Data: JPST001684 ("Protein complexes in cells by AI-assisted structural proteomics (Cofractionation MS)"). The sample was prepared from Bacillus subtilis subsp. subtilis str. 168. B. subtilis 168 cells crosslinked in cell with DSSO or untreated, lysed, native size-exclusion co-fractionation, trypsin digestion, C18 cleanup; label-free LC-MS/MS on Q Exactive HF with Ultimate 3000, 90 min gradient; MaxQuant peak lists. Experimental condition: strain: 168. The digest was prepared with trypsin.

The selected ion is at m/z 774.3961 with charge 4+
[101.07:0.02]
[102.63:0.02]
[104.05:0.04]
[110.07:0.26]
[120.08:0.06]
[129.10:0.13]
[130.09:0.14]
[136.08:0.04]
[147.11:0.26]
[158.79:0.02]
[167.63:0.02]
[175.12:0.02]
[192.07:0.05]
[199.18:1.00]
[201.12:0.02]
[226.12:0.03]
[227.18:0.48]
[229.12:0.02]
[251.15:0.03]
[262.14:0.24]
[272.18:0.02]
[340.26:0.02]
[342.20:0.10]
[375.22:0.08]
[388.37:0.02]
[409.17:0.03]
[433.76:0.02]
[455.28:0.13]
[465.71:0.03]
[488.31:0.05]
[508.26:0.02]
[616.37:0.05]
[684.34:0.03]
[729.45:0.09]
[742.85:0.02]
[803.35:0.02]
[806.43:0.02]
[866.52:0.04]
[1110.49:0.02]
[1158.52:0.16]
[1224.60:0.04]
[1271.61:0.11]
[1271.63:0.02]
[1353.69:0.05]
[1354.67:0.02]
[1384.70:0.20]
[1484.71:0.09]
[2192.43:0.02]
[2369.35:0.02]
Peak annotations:
* 147.11 = y1
* 262.14 = y2
* 375.22 = y3
* 488.31 = y4
* 616.37 = y5
* 729.45 = y6
* 866.52 = y7
* 433.76 = y7(2+)
* 1224.60 = y10
* 1353.69 = y11
* 1484.71 = y12
* 742.85 = y12(2+)
* 227.18 = b2
* 340.26 = b3
* 455.28 = b4
* 1384.70 = b12
* 129.10 = y1-H2O
* 130.09 = y1-NH3
* 684.34 = b12-NH3(2+)
* 199.18 = a2
* 201.12 = int. LD-CO
* 229.12 = int. LD
* 251.15 = int. IH
* 342.20 = int. LLD
* 101.07 = imm Q
* 104.05 = imm M
* 110.07 = imm H
Likeliest peptide: LLLDIHGQHDNQLLMEDENHLQLLDK
Assignment confidence: 0.99
Close rivals: none in contention
Elemental formula: C134H216N38O44S; Explained intensity: 82%; Cleavages seen: 14 of 25; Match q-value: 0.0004; Order taken from the database: I5-Q12, D17-N19